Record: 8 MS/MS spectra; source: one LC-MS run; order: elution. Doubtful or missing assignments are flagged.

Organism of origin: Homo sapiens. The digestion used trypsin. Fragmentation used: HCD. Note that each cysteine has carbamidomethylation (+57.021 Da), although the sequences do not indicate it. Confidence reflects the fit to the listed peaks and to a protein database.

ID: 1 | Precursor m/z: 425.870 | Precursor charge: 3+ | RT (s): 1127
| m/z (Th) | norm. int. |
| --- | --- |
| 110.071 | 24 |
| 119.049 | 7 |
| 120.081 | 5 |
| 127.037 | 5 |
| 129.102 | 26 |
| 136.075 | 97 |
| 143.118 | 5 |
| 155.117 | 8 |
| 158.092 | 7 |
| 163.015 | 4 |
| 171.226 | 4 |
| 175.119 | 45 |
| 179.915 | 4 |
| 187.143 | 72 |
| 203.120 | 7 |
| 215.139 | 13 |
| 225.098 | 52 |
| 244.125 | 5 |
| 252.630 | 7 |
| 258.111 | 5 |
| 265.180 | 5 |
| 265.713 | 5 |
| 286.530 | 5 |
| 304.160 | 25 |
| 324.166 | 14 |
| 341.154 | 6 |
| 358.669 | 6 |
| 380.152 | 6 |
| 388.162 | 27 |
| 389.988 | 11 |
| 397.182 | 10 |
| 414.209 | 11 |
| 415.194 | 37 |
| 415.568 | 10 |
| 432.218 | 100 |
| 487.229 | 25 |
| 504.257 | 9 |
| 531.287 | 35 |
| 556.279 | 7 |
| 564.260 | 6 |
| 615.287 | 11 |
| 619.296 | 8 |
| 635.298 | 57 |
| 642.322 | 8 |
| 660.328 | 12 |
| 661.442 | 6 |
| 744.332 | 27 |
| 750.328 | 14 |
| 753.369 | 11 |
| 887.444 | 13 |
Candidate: YSHVQEVQER selected as M+1 (prob. 90%)
Ions assigned: 110.071 [H immonium], 136.075 [Y immonium], 158.092 [y1-NH3], 175.119 [y1], 225.098 [int SH], 304.160 [y2], 324.166 [int SHV], 388.162 [b3], 414.209 [y3-H2O], 415.194 [y3-NH3], 432.218 [y3], 487.229 [b4], 504.257 [y8-NH3++], 531.287 [y4], 556.279 [y9++], 615.287 [b5], 642.322 [y5-H2O], 660.328 [y5], 744.332 [b6], 887.444 [y7]

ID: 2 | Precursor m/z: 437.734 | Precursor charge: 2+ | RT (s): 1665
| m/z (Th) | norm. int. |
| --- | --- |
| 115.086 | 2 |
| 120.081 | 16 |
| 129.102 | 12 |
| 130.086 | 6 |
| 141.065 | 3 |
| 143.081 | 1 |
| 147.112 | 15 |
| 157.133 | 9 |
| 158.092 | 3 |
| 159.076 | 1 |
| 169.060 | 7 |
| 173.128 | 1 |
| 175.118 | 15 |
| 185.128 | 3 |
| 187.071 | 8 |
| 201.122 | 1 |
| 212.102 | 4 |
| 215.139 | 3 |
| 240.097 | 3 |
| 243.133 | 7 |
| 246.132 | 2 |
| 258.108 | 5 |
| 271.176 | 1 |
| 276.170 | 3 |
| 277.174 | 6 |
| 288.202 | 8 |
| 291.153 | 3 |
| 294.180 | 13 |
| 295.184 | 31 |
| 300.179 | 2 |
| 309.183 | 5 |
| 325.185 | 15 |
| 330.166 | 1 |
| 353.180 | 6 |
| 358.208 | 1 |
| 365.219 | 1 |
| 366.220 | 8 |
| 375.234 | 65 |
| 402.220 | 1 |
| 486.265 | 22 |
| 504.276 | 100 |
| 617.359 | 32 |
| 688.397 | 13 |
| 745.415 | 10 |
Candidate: Q[Deamidated]GALESLR (prob. 99%)
Species: Homo sapiens
Ions assigned: 157.133 [int AL-CO], 158.092 [y1-NH3], 159.076 [a2], 169.060 [b2-H2O], 173.128 [int SL-CO], 175.118 [y1], 185.128 [int AL], 187.071 [b2], 201.122 [int SL], 215.139 [int LE-CO], 240.097 [b3-H2O], 243.133 [int LE], 258.108 [b3], 271.176 [y2-NH3], 288.202 [y2], 300.179 [y5-H2O++], 309.183 [y5++], 330.166 [int LES], 353.180 [b4-H2O], 358.208 [y3-NH3], 375.234 [y3], 486.265 [y4-H2O], 504.276 [y4], 617.359 [y5], 688.397 [y6], 745.415 [y7]

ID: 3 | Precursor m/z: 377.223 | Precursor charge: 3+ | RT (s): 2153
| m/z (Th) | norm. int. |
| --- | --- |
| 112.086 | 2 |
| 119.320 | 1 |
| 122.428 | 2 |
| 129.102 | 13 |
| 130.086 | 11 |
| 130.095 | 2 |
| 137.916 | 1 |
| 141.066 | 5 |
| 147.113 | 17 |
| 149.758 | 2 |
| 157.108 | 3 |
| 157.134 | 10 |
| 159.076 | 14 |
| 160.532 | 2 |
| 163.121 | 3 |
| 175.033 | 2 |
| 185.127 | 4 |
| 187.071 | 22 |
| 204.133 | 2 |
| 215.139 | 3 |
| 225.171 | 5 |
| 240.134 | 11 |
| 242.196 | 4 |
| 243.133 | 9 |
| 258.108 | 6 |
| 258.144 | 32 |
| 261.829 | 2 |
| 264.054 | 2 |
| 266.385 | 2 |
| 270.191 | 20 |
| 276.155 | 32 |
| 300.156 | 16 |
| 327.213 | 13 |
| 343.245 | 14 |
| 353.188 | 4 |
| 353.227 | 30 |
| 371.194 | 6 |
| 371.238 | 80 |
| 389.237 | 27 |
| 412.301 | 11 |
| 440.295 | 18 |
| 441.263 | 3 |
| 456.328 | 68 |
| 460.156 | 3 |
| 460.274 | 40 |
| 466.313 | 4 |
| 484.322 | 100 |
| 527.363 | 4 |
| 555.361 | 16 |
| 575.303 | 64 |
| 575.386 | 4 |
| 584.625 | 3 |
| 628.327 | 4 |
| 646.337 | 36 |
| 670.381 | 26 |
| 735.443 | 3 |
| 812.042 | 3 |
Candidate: RLTLADALEK (prob. 99%)
Species: Homo sapiens
Ions assigned: 112.086 [R-NH3 immonium], 129.102 [y1-H2O], 130.086 [y1-NH3], 147.113 [y1], 157.134 [int LA-CO], 159.076 [int AD-CO], 185.127 [int LA], 187.071 [int AD], 215.139 [int LT], 242.196 [a2], 243.133 [int LE], 258.108 [int ADA], 258.144 [y2-H2O], 270.191 [b2], 276.155 [y2], 300.156 [int LAD], 343.245 [a3], 353.227 [b3-H2O], 371.194 [int LADA], 371.238 [b3], 389.237 [y3], 456.328 [a4], 460.274 [y4], 466.313 [b4-H2O], 484.322 [b4], 527.363 [a5], 555.361 [b5], 575.303 [y5], 628.327 [y6-H2O], 646.337 [y6], 670.381 [b6]

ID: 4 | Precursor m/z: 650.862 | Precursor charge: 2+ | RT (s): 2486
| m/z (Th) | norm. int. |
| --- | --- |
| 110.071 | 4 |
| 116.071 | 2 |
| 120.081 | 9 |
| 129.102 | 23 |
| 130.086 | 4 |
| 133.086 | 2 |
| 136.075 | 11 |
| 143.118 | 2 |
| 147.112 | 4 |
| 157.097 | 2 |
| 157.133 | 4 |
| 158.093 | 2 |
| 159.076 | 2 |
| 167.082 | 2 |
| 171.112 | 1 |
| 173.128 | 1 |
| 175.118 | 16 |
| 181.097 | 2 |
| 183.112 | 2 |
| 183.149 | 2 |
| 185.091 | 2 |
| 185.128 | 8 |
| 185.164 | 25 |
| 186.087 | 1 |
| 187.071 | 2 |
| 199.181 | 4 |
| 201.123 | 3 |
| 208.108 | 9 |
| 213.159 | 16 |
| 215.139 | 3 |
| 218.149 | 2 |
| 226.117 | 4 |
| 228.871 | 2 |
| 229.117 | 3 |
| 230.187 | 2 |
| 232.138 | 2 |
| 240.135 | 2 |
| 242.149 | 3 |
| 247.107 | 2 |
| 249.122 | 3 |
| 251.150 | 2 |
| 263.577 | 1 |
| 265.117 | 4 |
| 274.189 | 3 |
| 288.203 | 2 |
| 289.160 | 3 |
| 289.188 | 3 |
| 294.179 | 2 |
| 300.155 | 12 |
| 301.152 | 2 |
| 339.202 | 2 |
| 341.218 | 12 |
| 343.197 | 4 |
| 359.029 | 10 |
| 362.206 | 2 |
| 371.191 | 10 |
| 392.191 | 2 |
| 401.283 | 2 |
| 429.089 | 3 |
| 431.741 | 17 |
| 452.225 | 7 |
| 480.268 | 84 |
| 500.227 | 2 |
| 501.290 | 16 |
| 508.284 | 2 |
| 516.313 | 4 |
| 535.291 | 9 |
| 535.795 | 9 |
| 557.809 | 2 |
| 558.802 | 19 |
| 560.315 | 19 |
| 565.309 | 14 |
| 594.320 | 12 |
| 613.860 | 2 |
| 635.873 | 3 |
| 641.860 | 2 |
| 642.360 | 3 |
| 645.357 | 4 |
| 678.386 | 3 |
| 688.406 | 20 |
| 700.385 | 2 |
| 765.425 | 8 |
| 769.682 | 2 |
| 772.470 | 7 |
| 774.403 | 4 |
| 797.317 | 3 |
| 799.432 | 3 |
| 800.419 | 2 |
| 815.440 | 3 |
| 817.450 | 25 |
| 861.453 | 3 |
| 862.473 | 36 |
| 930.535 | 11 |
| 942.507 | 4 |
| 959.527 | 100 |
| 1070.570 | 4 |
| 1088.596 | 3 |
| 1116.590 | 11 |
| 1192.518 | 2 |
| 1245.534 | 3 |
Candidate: VLQPPSILYGGR selected as M+1 (prob. 45%); VLQ[Deamidated]PPSILYGGR (prob. 40%)
The extra dalton could be deamidation or an isotope peak.
Species: Homo sapiens
Ions assigned, assuming the first: 136.075 [Y immonium], 157.097 [int PS-CO], 158.093 [y1-NH3], 167.082 [int PS-H2O], 173.128 [int SI-CO], 175.118 [y1], 183.112 [int SI-H2O], 185.091 [int PS], 185.164 [a2], 201.123 [int SI], 213.159 [b2], 226.117 [int QP], 232.138 [y2], 242.149 [int LQ], 289.160 [y3], 339.202 [int LQP], 341.218 [b3], 431.741 [y8++], 452.225 [y4], 480.268 [y9++], 535.291 [y10-H2O++], 535.795 [y10-H2O++ isotope], 565.309 [y5], 641.860 [precursor-NH3++], 642.360 [precursor-NH3++ isotope], 678.386 [y6], 765.425 [y7], 862.473 [y8], 942.507 [y9-NH3], 959.527 [y9], 1070.570 [y10-NH3]

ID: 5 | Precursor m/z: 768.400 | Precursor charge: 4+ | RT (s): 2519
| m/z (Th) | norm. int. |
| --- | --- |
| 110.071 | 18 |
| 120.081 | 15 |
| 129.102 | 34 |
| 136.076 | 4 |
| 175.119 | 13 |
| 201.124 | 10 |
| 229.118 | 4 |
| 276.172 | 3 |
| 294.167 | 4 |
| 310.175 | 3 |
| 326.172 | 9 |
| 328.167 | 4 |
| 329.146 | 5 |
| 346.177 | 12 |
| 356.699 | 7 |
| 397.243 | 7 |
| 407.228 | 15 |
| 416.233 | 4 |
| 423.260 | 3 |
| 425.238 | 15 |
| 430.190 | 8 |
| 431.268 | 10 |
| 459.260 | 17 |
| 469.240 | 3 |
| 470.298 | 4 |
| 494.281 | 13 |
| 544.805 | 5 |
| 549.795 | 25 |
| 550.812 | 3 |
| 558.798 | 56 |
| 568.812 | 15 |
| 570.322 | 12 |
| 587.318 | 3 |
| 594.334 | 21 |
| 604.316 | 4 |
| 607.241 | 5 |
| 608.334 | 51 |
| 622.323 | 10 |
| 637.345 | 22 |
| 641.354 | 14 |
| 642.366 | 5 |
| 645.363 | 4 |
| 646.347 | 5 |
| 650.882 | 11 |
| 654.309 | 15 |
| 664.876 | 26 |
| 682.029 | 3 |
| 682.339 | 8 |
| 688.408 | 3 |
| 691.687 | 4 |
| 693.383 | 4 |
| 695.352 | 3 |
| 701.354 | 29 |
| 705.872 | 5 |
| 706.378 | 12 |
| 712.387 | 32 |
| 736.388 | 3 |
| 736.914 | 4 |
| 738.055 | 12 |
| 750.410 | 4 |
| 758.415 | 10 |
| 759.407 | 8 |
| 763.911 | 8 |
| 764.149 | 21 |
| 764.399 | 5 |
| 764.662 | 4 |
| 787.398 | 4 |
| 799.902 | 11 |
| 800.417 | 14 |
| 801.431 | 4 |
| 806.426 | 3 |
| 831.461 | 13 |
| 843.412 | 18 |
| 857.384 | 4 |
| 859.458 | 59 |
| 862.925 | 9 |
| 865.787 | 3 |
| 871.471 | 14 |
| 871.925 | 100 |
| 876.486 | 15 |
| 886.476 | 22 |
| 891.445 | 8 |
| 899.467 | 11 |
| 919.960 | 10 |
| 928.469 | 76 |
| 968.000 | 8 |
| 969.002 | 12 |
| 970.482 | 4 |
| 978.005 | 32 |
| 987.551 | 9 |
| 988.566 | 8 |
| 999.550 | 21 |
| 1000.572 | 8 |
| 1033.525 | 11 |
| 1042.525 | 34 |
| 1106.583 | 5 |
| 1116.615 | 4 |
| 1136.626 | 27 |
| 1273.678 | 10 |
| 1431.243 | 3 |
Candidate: HRIYAAFKEVLGSGMHHHLQNNELLR (prob. 99%)
Species: Homo sapiens
Ions assigned: 110.071 [H immonium], 120.081 [F immonium], 136.076 [Y immonium], 175.119 [y1], 201.124 [int EV-CO], 229.118 [int EV], 276.172 [int FK], 294.167 [b2], 356.699 [b6++], 425.238 [y10+++], 470.298 [int KEVL], 494.281 [b8++], 549.795 [b9-H2O++], 558.798 [b9++], 568.812 [y9++], 570.322 [b4], 608.334 [b10++], 637.345 [y10++], 641.354 [b5], 664.876 [b11++], 693.383 [b12++], 695.352 [y18+++], 705.872 [y11++], 712.387 [b6], 736.914 [b13++], 738.055 [y19+++], 758.415 [y6], 763.911 [precursor-H2O++++], 764.149 [precursor-NH3++++], 764.399 [precursor-NH3++++ isotope], 799.902 [y13++], 831.461 [a7], 843.412 [y14++], 859.458 [b7], 862.925 [y15-H2O++], 871.925 [y15++], 886.476 [y7], 899.467 [b16++], 919.960 [y16-NH3++], 928.469 [y16++], 968.000 [b17++], 969.002 [y17-H2O++], 978.005 [y17++], 987.551 [b8], 999.550 [y8], 1033.525 [y18-H2O++], 1042.525 [y18++], 1106.583 [y19++], 1116.615 [b9], 1136.626 [y9], 1273.678 [y10]

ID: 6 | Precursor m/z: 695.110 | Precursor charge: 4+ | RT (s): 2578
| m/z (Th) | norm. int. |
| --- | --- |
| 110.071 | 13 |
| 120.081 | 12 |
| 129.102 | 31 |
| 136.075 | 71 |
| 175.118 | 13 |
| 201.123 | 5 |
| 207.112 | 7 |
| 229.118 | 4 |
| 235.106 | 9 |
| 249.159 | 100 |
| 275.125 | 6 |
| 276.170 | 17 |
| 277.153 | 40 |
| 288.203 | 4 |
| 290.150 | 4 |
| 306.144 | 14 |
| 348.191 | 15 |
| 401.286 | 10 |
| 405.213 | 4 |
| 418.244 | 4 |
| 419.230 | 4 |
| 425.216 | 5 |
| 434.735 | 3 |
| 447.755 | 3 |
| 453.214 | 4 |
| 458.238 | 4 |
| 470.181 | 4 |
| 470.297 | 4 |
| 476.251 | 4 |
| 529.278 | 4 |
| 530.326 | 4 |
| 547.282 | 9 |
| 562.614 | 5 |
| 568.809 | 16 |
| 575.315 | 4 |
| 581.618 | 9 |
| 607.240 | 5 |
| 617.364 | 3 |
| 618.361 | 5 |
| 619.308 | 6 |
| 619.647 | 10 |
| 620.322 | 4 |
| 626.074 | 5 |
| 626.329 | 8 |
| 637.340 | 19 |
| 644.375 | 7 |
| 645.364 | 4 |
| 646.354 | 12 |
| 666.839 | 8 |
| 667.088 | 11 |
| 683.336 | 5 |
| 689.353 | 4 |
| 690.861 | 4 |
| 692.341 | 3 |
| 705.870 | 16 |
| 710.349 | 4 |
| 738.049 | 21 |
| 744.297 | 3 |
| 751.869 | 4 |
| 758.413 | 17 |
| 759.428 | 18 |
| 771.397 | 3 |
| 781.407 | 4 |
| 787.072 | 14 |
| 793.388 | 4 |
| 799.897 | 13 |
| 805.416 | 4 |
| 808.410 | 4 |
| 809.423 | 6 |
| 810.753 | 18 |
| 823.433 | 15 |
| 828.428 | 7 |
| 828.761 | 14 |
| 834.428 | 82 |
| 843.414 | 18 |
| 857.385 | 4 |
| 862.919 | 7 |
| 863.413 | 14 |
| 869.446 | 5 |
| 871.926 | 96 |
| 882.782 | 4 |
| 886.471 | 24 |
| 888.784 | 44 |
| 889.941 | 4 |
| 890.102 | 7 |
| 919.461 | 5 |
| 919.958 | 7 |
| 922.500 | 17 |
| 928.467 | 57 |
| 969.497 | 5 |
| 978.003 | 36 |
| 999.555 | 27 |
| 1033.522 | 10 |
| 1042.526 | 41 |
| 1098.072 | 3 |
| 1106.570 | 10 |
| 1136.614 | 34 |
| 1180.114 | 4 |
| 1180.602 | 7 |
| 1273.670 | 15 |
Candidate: IYAAFKEVLGSGMHHHLQNNELLR (prob. 99%)
Species: Homo sapiens
Ions assigned: 110.071 [H immonium], 120.081 [F immonium], 136.075 [Y immonium], 175.118 [y1], 201.123 [int EV-CO], 207.112 [int YA-CO], 229.118 [int EV], 235.106 [int YA], 249.159 [a2], 275.125 [int HH], 276.170 [int FK], 277.153 [b2], 288.203 [y2], 290.150 [int AAF], 306.144 [int YAA], 348.191 [b3], 401.286 [y3], 405.213 [int FKE], 418.244 [int AAFK], 419.230 [b4], 434.735 [y7-H2O++], 453.214 [int YAAF], 470.297 [int KEVL], 476.251 [int AFKE], 530.326 [y4], 562.614 [y14+++], 568.809 [y9++], 581.618 [y15+++], 619.308 [y16+++], 619.647 [y16+++ isotope], 626.074 [y22++++], 626.329 [y22++++ isotope], 637.340 [y10++], 644.375 [y5], 666.839 [y23++++], 667.088 [y23++++ isotope], 690.861 [precursor-NH3++++], 705.870 [y11++], 738.049 [y19+++], 758.413 [y6], 787.072 [y20+++], 799.897 [y13++], 805.416 [b7-H2O], 810.753 [y21+++], 823.433 [b7], 834.428 [y22+++], 843.414 [y14++], 862.919 [y15-H2O++], 863.413 [y15-NH3++], 869.446 [y7-NH3], 871.926 [y15++], 886.471 [y7], 888.784 [y23+++], 889.941 [b16++], 919.461 [y16-H2O++], 919.958 [y16-NH3++], 922.500 [b8], 928.467 [y16++], 969.497 [y17-NH3++], 978.003 [y17++], 999.555 [y8], 1033.522 [y18-H2O++], 1042.526 [y18++], 1106.570 [y19++], 1136.614 [y9], 1180.114 [y20++], 1273.670 [y10]

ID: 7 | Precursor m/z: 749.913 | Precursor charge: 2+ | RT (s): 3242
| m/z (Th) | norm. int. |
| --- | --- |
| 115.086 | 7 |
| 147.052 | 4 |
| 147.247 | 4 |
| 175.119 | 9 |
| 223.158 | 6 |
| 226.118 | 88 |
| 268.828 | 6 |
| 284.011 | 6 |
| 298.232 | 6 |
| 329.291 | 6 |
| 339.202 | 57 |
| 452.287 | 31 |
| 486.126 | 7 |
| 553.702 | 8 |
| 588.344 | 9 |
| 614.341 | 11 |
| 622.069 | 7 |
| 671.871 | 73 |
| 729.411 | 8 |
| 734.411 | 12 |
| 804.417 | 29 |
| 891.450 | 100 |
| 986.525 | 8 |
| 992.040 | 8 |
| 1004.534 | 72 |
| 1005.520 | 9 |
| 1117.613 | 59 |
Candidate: [Carbamyl]-LPQLLSSESVNLR (prob. 99%)
Species: Homo sapiens
Ions assigned: 175.119 [y1], 226.118 [int PQ], 339.202 [int PQL], 452.287 [int PQLL], 588.344 [y5], 614.341 [y11-H2O++], 671.871 [y12++], 804.417 [y7], 891.450 [y8], 986.525 [y9-H2O], 1004.534 [y9], 1117.613 [y10]

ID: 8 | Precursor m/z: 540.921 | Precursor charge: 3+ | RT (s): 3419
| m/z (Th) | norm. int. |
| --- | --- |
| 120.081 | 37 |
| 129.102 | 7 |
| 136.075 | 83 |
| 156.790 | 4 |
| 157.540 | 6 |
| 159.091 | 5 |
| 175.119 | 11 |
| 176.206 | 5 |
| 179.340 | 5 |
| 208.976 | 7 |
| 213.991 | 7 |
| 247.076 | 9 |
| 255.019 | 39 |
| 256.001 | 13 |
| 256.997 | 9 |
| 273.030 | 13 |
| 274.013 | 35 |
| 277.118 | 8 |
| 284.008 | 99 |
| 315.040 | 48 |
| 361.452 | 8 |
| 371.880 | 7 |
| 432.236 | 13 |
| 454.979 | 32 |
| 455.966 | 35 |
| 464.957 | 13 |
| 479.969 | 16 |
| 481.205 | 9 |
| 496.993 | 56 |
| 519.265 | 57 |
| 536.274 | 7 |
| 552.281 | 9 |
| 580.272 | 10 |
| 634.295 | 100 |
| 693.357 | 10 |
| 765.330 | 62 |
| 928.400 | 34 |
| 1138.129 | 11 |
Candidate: FGFEVLYMDSWAR (prob. 99%)
Species: Homo sapiens
Ions assigned: 120.081 [F immonium], 136.075 [Y immonium], 159.091 [W immonium], 175.119 [y1], 277.118 [int FE], 432.236 [y3], 481.205 [b4], 519.265 [y4], 552.281 [a5], 580.272 [b5], 634.295 [y5], 693.357 [b6], 765.330 [y6], 928.400 [y7]